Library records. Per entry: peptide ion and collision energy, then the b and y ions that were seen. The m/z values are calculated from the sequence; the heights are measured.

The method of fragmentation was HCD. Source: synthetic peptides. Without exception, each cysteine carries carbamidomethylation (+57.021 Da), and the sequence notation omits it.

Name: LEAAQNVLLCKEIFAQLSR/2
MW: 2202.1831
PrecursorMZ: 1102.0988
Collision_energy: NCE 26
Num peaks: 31
175.119 13 y1
243.134 5 b2
262.151 12 y2
314.171 7 b3
375.235 12 y3
385.208 5 b4
503.294 17 y4
513.267 13 b5
574.331 19 y5
627.310 12 b6
721.399 38 y6
726.378 34 b7
834.483 27 y7
839.462 21 b8
845.969 21 y14^2
909.998 24 y15^2
945.517 35 y16^2
952.546 22 b9
963.526 30 y8
981.035 100 y17^2
1045.557 5 y18^2
1091.621 28 y9
1112.577 6 b10
1240.672 5 b11
1251.651 74 y10
1364.735 46 y11
1369.714 15 b12
1477.820 54 y12
1482.798 11 b13
1576.888 7 y13
1690.931 7 y14

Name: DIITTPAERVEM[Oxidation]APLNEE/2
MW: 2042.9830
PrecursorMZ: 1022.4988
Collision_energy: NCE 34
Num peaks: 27
148.060 2 y1
229.118 100 b2
277.103 6 y2
342.202 33 b3
391.146 21 y3
443.250 18 b4
504.230 3 y4
544.298 2 b5
601.283 60 y5
602.287 8 y10^2
672.320 11 y6
686.842 1 b12^2
722.361 1 b13^2
750.854 1 y13^2
801.377 1 y14^2
884.451 3 b16^2
948.972 2 b17^2
997.531 7 b9
1096.600 4 b10
1203.567 2 y10
1225.642 11 b11
1332.610 1 y11
1372.678 5 b12
1403.647 1 y12
1443.715 11 b13
1500.700 15 y13
1601.748 1 y14

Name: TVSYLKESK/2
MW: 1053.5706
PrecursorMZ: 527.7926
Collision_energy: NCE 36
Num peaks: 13
147.113 6 y1
201.123 39 b2
234.145 21 y2
288.155 7 b3
363.187 17 y3
427.735 10 y7^2
477.269 3 y8^2
491.282 33 y4
604.366 28 y5
767.430 15 y6
821.440 2 b7
854.462 100 y7
953.530 2 y8

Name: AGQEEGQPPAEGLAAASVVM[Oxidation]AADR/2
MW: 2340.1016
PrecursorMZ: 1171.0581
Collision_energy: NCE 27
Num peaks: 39
129.066 1 b2
175.119 6 y1
257.124 6 b3
290.146 2 y2
361.183 3 y3
386.167 11 b4
432.220 5 y4
515.210 11 b5
572.231 7 b6
579.255 8 y5
678.324 9 y6
700.290 33 b7
772.891 1 y16^2
777.392 3 y7
797.342 4 b8
821.417 100 y17^2
864.424 10 y8
885.446 1 y18^2
894.395 1 b9
913.957 1 y19^2
935.461 8 y9
965.432 4 b10
1006.499 10 y10
1077.536 10 y11
1094.475 4 b11
1151.496 1 b12
1190.620 2 y12
1247.641 14 y13
1264.580 2 b13
1335.618 1 b14
1376.684 6 y14
1406.655 2 b15
1447.721 2 y15
1477.692 2 b16
1544.774 9 y16
1641.827 71 y17
1762.861 2 b19
1769.885 1 y18
1826.906 2 y19

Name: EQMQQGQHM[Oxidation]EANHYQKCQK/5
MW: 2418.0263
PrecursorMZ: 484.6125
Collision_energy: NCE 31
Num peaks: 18
147.113 48 y1
258.108 64 b2
275.171 10 y2
389.149 9 b3
427.713 52 y6^2
435.202 46 y3
496.243 59 y7^2
517.208 38 b4
530.570 72 y12^3
553.264 20 y8^2
563.297 60 y4
588.783 39 y9^2
592.263 100 y14^3
653.304 45 y10^2
691.356 70 y5
726.822 36 y11^2
795.351 35 y12^2
854.419 65 y6

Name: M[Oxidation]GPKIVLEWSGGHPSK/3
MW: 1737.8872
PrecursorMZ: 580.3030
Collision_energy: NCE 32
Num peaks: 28
147.113 20 y1
205.064 4 b2
234.145 8 y2
291.653 3 y6^2
321.686 5 b6^2
331.198 53 y3
335.169 14 y7^2
378.228 2 b7^2
428.209 15 y8^2
430.212 6 b4
442.749 4 b8^2
468.257 5 y4
535.789 4 b9^2
543.296 18 b5
549.272 2 y10^2
582.299 57 y6
598.807 1 y11^2
642.364 48 b6
669.331 100 y7
704.856 4 b13^2
753.382 4 b14^2
755.448 29 b7
855.411 42 y8
884.491 50 b8
984.453 11 y9
1070.570 2 b9
1097.537 1 y10
1271.645 2 b12

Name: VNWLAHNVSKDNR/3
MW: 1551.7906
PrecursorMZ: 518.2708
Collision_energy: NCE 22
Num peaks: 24
214.119 24 b2
289.162 14 y2
310.162 1 y5^2
359.696 1 y6^2
400.198 10 b3
404.189 2 y3
416.717 2 y7^2
418.214 1 b7^2
467.748 1 b8^2
485.247 30 y8^2
511.264 1 b9^2
520.765 37 y9^2
532.284 2 y4
575.312 1 b10^2
577.307 42 y10^2
584.319 1 b5
619.316 5 y5
632.825 13 b11^2
670.347 100 y11^2
718.384 1 y6
721.378 1 b6
727.368 30 y12^2
832.427 1 y7
835.421 1 b7

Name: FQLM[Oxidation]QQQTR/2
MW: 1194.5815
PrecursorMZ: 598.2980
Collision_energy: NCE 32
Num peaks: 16
175.119 13 y1
276.134 100 b2
276.167 19 y2
330.675 1 y5^2
389.218 15 b3
404.225 17 y3
460.735 10 y7^2
524.764 3 y8^2
532.284 27 y4
536.254 5 b4
660.342 54 y5
664.312 2 b5
792.371 1 b6
807.378 47 y6
920.462 81 y7
1048.520 3 y8

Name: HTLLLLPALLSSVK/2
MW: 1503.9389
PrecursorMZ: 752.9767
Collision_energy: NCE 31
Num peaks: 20
147.113 25 y1
239.114 100 b2
246.181 7 y2
333.213 4 y3
352.198 26 b3
420.245 8 y4
430.274 8 b8^2
465.282 41 b4
486.816 8 b9^2
533.329 7 y5
543.358 5 b10^2
578.366 34 b5
646.413 6 y6
691.450 33 b6
814.503 92 y8
927.587 47 y9
1040.671 41 y10
1153.755 37 y11
1266.839 39 y12
1367.887 21 y13

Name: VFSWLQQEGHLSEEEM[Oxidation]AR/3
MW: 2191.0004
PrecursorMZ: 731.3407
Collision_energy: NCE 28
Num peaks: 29
175.119 3 y1
246.156 1 y2
247.144 35 b2
334.176 13 b3
393.191 2 y3
520.255 2 b4
522.234 4 y4
559.251 2 y9^2
587.761 5 y10^2
606.793 1 b10^2
633.340 2 b5
651.277 5 y5
652.283 7 y11^2
663.336 1 b11^2
716.312 12 y12^2
761.398 1 b6
780.341 30 y13^2
836.883 50 y14^2
867.351 15 y7
929.923 25 y15^2
973.439 90 y16^2
973.933 100 b16^2
980.435 8 y8
1046.973 10 y17^2
1117.494 3 y9
1174.516 6 y10
1303.558 3 y11
1431.617 1 y12
1559.675 1 y13

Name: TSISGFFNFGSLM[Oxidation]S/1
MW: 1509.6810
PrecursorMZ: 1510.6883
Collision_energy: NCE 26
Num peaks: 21
253.085 25 y2
366.169 17 y3
389.203 4 b4
446.225 5 b5
453.201 9 y4
510.223 23 y5
593.293 18 b6
657.291 86 y6
740.361 15 b7
771.334 95 y7
854.404 43 b8
918.403 62 y8
1001.473 100 b9
1058.494 26 b10
1065.471 13 y9
1122.492 24 y10
1145.526 31 b11
1209.525 35 y11
1258.610 30 b12
1322.609 12 y12
1405.646 25 b13

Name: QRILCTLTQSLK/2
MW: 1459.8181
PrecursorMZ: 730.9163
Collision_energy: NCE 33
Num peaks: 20
147.113 100 y1
260.197 56 y2
285.167 12 b2
347.229 46 y3
386.710 12 b6^2
475.287 10 y4
493.776 24 b8^2
511.335 9 b4
557.805 8 b9^2
576.335 10 y5
601.322 12 b10^2
671.366 10 b5
772.413 31 b6
885.497 57 b7
986.545 27 b8
1063.582 9 y9
1114.604 31 b9
1176.666 9 y10
1201.636 35 b10
1314.720 21 b11

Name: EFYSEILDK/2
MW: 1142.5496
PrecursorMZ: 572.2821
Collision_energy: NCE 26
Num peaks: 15
147.113 8 y1
262.140 25 y2
277.118 19 b2
352.695 1 y6^2
375.224 26 y3
434.227 36 y7^2
440.182 1 b3
488.308 26 y4
507.761 3 y8^2
617.350 29 y5
656.256 1 b5
704.383 100 y6
769.340 1 b6
867.446 72 y7
1014.514 3 y8